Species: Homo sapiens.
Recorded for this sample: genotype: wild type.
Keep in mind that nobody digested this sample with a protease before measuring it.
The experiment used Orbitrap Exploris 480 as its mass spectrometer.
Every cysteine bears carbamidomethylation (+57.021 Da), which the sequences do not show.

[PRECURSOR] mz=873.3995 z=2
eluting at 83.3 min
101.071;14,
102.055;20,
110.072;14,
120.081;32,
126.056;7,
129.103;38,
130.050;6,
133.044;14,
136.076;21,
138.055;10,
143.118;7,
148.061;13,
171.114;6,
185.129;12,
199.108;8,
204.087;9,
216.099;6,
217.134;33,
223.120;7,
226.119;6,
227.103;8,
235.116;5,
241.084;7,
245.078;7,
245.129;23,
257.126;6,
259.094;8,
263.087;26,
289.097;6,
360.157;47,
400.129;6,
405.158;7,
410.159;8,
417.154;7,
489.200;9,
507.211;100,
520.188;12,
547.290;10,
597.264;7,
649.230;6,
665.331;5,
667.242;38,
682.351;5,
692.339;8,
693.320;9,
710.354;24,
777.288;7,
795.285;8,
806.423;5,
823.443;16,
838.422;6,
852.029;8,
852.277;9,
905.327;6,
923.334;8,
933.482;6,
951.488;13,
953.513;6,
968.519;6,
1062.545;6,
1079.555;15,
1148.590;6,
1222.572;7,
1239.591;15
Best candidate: IAFSQYLQQCPFDE [99%]
PTMs: only the fixed ones | Molecular formula: C79H112N18O25S | Monoisotopic mass: 1744.7767 Da | Mass error: +4.5 ppm | Cleavages seen: 10 of 13 | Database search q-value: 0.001 | Source protein: Albumin (ALB, P02769) | Location: 49-62 | Protein's organism: Bos taurus | Measured neutral mass: 1744.784 Da
Matched peaks: {"148.06": "y1", "263.09": "y2", "410.16": "y3", "507.21": "y4", "667.24": "y5", "185.13": "b2", "547.29": "b5", "710.35": "b6", "823.44": "b7", "951.49": "b8", "1079.56": "b9", "1239.59": "b10", "130.05": "y1-18", "245.08": "y2-18", "489.20": "y4-18", "649.23": "y5-18", "777.29": "y6-18", "692.34": "b6-18", "693.32": "b6-17", "806.42": "b7-17", "933.48": "b8-18", "1062.55": "b9-17", "1222.57": "b10-17", "216.10": "SQ internal", "217.13": "PF-28 internal", "245.13": "PF internal", "257.13": "QQ internal", "289.10": "QC internal", "360.16": "PFD internal", "405.16": "CPF internal", "417.15": "QQC internal", "520.19": "CPFD internal", "101.07": "immonium Q", "102.06": "immonium E", "120.08": "immonium F", "133.04": "immonium C(cam)", "136.08": "immonium Y"}